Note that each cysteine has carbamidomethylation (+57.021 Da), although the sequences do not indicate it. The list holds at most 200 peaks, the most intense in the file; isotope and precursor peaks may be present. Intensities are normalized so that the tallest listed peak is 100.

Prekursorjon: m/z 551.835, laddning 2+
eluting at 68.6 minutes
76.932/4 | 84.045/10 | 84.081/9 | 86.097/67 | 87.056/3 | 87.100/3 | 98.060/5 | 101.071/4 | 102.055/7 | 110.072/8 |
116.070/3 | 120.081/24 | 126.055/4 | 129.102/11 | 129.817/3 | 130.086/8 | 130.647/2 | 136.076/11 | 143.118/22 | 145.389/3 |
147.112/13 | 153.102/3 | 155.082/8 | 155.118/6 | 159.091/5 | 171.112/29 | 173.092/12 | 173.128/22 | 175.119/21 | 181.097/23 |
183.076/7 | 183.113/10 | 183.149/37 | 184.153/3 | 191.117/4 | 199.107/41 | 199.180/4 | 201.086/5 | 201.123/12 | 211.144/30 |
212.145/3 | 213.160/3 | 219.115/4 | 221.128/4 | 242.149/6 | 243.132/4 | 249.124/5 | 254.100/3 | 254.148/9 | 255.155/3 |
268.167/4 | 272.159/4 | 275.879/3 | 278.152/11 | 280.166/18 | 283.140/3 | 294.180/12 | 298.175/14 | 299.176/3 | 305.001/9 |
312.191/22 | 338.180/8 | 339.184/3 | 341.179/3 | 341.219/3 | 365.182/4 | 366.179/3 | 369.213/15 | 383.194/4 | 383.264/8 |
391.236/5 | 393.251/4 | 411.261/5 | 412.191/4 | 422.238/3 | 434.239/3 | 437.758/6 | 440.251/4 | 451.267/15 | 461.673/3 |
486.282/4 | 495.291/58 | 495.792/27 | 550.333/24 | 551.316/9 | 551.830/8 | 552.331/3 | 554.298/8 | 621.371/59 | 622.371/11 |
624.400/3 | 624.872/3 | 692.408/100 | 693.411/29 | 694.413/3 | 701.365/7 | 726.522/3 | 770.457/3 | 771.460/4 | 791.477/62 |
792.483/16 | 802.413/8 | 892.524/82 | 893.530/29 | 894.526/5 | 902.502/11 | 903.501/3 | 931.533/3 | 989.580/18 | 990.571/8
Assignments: 86.097 [immonium L/I], 87.100 [immonium L/I iso1], 136.076 [immonium Y], 143.118 [internal-VA-CO], 171.112 [internal-VA], 173.128 [internal-TV-CO], 175.119 [y1], 181.097 [internal-PT-H2O], 183.113 [internal-TV-H2O], 183.149 [a2], 184.153 [a2 iso1], 199.107 [internal-PT], 201.123 [internal-TV], 211.144 [b2], 212.145 [b2 iso1], 213.160 [internal-VI], 242.149 [internal-VAA], 254.148 [internal-TVA-H2O], 255.155 [internal-TVA-H2O iso1], 272.159 [internal-TVA], 280.166 [internal-PTV-H2O], 294.180 [b3-H2O], 298.175 [internal-PTV], 299.176 [internal-PTV iso1], 312.191 [b3], 338.180 [y2], 339.184 [y2 iso1], 341.219 [internal-VAAV], 369.213 [internal-PTVA], 383.264 [a4], 393.251 [b4-H2O], 411.261 [b4], 434.239 [y3-NH3], 437.758 [y8-H2O++], 440.251 [internal-PTVAA], 451.267 [y3], 486.282 [y9-H2O++], 495.291 [y9++], 495.792 [y9++ iso1], 551.830 [parent++], 552.331 [parent++ iso1], 621.371 [y5], 622.371 [y5 iso1], 692.408 [y6], 693.411 [y6 iso1], 694.413 [y6 iso2], 791.477 [y7], 792.483 [y7 iso1], 892.524 [y8], 893.530 [y8 iso1], 894.526 [y8 iso2], 989.580 [y9]
Peptide call: LPTVAAVIYR
Conf.: 99%
Calculated mass: 1101.6546 Da
Intensity explained: 74%
Stretches of unproven order: A6-V7

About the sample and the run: The protein sample was treated with trypsin for digestion. Data were collected with HCD fragmentation on Q Exactive HF-X.